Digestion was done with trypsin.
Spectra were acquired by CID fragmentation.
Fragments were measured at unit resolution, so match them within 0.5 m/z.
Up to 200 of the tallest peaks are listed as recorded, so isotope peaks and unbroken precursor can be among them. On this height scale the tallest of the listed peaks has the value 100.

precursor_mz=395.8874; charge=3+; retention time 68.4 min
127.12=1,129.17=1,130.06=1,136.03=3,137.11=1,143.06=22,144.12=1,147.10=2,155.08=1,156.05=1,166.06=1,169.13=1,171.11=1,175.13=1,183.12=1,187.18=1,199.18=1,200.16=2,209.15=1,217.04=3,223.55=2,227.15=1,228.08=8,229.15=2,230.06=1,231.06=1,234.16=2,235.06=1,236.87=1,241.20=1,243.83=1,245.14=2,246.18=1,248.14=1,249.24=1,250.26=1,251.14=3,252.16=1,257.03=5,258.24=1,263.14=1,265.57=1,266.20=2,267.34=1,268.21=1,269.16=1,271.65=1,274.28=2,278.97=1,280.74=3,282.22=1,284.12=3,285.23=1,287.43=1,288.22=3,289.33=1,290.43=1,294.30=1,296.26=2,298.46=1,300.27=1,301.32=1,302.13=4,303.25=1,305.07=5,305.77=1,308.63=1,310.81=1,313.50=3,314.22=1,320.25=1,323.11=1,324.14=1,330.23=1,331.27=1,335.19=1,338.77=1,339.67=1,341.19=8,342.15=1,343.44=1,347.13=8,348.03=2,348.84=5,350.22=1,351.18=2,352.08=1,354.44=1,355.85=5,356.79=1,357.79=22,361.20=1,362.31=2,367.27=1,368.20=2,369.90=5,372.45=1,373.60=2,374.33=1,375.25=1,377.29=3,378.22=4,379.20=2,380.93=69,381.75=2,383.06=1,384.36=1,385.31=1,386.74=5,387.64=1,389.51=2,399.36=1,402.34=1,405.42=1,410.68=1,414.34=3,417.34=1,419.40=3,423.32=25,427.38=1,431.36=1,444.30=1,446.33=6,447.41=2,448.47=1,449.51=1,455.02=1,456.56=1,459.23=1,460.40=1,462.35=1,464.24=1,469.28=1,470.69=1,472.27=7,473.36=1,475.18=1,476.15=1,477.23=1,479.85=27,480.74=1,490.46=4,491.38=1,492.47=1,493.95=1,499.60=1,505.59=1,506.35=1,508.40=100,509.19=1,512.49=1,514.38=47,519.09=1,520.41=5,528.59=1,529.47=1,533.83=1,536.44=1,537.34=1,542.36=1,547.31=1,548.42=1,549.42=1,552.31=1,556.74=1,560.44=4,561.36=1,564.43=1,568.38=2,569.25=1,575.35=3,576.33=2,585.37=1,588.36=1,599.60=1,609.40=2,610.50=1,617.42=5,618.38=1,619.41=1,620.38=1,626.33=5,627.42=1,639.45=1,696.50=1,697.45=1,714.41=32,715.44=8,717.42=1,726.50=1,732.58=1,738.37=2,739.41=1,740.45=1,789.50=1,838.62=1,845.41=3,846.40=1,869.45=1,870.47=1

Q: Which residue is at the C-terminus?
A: Lysine, written K.

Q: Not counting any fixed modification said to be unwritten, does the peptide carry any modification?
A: Yes - carbamidomethylation on the N-terminus.

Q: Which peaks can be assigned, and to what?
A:
- 284.12: y2
- 560.44: y4
- 617.42: y5
- 714.41: y6
- 357.79: y6++
- 845.41: y7
- 423.32: y7++
- 479.85: y8++
- 508.40: y9++
- 228.08: b2
- 341.19: b3
- 472.27: b4
- 626.33: b6
- 520.41: b9++
- 143.06: a1 or y2++
- 136.03: immonium Y
- 473.36: b4 isotope
- 561.36: y4 isotope
- 618.38: y5 isotope
- 627.42: b6 isotope
- 715.44: y6 isotope
- 846.40: y7 isotope

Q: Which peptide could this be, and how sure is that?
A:
#1 [Carbamidomethyl]-IGIMPGYIHK (very likely, 85%)